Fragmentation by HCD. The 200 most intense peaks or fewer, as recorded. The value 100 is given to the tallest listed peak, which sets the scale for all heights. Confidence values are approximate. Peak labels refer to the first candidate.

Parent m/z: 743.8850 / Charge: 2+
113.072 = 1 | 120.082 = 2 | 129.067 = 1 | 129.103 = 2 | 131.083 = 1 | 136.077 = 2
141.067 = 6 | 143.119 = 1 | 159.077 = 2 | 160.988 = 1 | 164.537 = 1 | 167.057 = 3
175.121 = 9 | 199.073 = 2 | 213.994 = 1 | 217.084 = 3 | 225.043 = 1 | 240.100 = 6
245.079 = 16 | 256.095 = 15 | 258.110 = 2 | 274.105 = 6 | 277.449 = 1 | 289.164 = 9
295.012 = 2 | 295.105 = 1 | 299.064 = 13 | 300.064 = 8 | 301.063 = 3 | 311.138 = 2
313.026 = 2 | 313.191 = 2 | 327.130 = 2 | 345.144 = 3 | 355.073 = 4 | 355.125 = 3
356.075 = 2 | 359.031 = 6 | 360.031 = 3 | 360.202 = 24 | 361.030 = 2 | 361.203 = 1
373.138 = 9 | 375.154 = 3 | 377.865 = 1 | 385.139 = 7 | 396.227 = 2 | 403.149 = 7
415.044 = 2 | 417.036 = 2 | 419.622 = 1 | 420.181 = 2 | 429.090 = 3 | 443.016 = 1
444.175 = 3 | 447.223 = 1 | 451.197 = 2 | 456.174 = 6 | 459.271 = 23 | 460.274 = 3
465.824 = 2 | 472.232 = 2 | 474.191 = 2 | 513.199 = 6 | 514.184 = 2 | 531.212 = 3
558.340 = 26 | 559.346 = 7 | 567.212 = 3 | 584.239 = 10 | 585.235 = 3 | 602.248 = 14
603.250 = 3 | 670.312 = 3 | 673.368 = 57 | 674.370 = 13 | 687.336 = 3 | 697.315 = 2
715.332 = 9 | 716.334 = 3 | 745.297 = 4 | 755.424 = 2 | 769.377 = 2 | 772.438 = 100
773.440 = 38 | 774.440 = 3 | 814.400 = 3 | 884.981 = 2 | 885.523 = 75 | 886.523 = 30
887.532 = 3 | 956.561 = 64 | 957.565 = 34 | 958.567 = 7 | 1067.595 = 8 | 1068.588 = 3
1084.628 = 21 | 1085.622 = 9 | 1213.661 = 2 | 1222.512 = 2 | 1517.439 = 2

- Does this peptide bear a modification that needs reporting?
  Nope.

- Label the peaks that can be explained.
  175.121 -> y1; 289.164 -> y2; 360.202 -> y3; 459.271 -> y4; 558.340 -> y5; 673.368 -> y6; 772.438 -> y7; 885.523 -> y8; 956.561 -> y9; 1084.628 -> y10; 1213.661 -> y11; 159.077 -> b2; 274.105 -> b3; 403.149 -> b4; 531.212 -> b5; 602.248 -> b6; 715.332 -> b7; 814.400 -> b8; 1067.595 -> y10-NH3; 141.067 -> b2-H2O; 256.095 -> b3-H2O; 385.139 -> b4-H2O; 513.199 -> b5-H2O; 514.184 -> b5-NH3; 584.239 -> b6-H2O; 697.315 -> b7-H2O; 131.083 -> a2; 375.154 -> a4; 687.336 -> a7; 199.073 -> int. TD-H2O; 217.084 -> int. TD; 240.100 -> int. EQ-H2O; 245.079 -> int. DE; 258.110 -> int. EQ; 313.191 -> int. QAI; 355.125 -> int. DEQ-H2O; 373.138 -> int. DEQ; 444.175 -> int. DEQA; 361.203 -> y3 isotope; 460.274 -> y4 isotope; 559.346 -> y5 isotope; 603.250 -> b6 isotope; 674.370 -> y6 isotope; 716.334 -> b7 isotope; 773.440 -> y7 isotope; 774.440 -> y7 2nd isotope; 886.523 -> y8 isotope; 887.532 -> y8 2nd isotope; 957.565 -> y9 isotope; 958.567 -> y9 2nd isotope; 1085.622 -> y10 isotope

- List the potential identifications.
  GTDEQAIVDVVANR
Confidence: very strong

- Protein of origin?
  Annexin A7 (ANXA7, P20073), residues 202 to 215.